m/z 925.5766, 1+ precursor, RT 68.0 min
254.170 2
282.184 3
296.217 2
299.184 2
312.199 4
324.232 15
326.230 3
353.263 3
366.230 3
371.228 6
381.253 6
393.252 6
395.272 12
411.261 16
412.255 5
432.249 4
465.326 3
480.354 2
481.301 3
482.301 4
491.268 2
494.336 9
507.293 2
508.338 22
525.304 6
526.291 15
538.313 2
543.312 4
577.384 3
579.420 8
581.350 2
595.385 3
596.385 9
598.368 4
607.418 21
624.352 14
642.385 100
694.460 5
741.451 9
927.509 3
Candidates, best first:
1. ALVPIIVNS: 60%
2. ALVPLLSNV: 30%
Peaks accounted for (first sequence): int. PII (324.232) | b4 (381.253) | y4 (432.249) | b5 (494.336) | a6 (579.420) | b6 (607.418) | y6 (642.385) | y7 (741.451)

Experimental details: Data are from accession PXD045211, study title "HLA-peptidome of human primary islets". Sample source (organism): Homo sapiens. Recorded for this sample: material: pancreatic islets; clinical group: non-diabetic donor; treatment: none (untreated); extract: HLA class I-bound peptides (W6/32 immunoprecipitation). Enzyme field: none; sample not digested. Measured on timsTOF SCP.